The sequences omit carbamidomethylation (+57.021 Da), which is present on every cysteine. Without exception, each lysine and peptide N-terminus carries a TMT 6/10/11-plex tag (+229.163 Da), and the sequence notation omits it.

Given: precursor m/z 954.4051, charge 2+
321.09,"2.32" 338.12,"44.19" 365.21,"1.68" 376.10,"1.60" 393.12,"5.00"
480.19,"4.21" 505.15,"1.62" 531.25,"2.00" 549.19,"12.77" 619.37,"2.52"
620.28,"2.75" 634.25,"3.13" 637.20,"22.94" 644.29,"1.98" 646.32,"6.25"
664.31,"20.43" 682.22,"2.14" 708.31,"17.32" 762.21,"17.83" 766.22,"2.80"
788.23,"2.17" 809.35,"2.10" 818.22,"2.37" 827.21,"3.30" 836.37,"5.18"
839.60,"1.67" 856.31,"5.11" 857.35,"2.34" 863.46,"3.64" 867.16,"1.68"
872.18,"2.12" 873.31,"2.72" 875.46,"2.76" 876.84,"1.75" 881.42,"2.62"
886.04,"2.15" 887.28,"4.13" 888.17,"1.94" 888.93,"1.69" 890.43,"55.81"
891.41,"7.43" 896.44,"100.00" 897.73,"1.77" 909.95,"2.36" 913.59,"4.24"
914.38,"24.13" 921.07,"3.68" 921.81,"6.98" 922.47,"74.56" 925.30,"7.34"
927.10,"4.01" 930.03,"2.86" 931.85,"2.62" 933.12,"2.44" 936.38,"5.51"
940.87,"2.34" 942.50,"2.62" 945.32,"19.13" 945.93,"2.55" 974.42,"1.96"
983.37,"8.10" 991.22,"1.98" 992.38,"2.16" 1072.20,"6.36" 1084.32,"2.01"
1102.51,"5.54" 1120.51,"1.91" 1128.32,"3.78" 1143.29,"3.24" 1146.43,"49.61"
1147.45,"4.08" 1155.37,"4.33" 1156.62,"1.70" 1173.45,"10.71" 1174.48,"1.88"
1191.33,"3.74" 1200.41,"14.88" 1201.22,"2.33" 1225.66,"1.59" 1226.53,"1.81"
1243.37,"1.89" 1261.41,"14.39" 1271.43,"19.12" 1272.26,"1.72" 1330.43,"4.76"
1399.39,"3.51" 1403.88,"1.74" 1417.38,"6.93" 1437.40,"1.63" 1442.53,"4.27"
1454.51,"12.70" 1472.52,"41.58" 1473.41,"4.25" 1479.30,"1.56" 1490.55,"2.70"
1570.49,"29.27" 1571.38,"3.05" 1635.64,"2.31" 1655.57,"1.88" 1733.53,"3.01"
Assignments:
321.09  y2-NH3+
338.12  y2+
393.12  b1+
480.19  b2+
549.19  b3-H3PO4+
620.28  y5-NH3+
637.20  y5+
664.31  b4-H3PO4+
708.31  y6+
762.21  b4+
818.22  y7-H2O+
827.21  b5-H3PO4+
836.37  y7+
925.30  b5+
945.32  precursor-H2O++
974.42  b6-H3PO4+
983.37  y8+
1072.20  b6+
1102.51  b7-H3PO4+
1146.43  y9+
1147.45  y9+ M+1
1173.45  b8-H3PO4+
1174.48  b8-H3PO4+ M+1
1200.41  b7+
1201.22  b7+ M+1
1261.41  y10+
1271.43  b8+
1272.26  b8+ M+1
1330.43  y11-H3PO4+
1417.38  y12-H3PO4+
1472.52  b11-H3PO4+
1473.41  b11-H3PO4+ M+1
1570.49  b11+
1571.38  b11+ M+1
1635.64  b12-H3PO4+
1733.53  b12+
Sequence: YSS[+79.9663]DYFQAPSDYR [98%]
Chemical formula: C80[13C]4H116N18[15N]O30P
Precursor error: -1.1 ppm
Protein: Galectin-3-binding protein (LGALS3BP, Q08380)
Location: 442-454
Protein's organism: Homo sapiens
Stretches of unproven order: P9-D11

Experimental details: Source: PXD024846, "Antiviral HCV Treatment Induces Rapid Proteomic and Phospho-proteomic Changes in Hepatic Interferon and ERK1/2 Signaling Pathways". Material from Homo sapiens was analysed. Sample details: material: liver biopsy; clinical group: chronic hepatitis C virus infection; treatment: before and after direct-acting antiviral therapy mixed in TMT plex. Recorded on Orbitrap Fusion. Expect fragment mass errors of up to 0.5 m/z.